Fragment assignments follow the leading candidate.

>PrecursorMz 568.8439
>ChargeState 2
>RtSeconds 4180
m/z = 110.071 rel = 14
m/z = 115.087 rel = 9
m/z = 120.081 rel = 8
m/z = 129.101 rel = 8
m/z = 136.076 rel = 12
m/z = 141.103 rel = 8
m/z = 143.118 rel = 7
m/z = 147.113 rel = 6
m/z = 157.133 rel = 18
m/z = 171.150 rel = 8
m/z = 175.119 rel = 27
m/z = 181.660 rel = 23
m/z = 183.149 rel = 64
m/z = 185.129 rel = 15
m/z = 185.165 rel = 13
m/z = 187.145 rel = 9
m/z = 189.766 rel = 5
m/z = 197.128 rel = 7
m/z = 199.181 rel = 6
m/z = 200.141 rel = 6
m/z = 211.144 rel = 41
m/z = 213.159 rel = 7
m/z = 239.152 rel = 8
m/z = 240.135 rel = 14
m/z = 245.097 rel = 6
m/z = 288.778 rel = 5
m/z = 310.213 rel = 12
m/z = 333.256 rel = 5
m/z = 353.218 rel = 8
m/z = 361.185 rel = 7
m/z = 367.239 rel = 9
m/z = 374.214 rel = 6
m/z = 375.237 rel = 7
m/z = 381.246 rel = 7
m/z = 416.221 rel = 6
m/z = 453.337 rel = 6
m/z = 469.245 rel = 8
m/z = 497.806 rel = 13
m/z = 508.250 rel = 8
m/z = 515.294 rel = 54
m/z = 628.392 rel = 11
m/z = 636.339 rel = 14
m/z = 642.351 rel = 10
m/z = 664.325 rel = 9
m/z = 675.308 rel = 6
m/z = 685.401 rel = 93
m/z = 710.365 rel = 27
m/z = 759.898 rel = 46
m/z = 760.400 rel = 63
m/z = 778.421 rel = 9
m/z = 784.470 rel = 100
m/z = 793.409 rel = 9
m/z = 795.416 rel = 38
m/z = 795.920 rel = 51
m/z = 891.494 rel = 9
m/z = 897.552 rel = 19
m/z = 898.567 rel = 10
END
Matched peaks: y1 (175.119), y5 (515.294), y7 (685.401), y8 (784.470), y9 (897.552), y10 2+ (497.806), b3 (240.135), b4 (353.218), a2 (115.087), internal PIV (310.213)
Rank 1: AAPIVGLPAATR
Confidence: very strong, 99%
Mods: none
Matched intensity: 34%
Cleavages seen: 6 of 11
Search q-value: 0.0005
Taxon: Mycobacterium tuberculosis
Order taken from the database: G6-L7, P8-T11

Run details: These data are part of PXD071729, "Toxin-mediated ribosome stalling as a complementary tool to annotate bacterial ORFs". Sample origin: Mycobacterium tuberculosis H37Rv. Enzymatic digestion was performed using trypsin. MS instrument: Orbitrap Eclipse.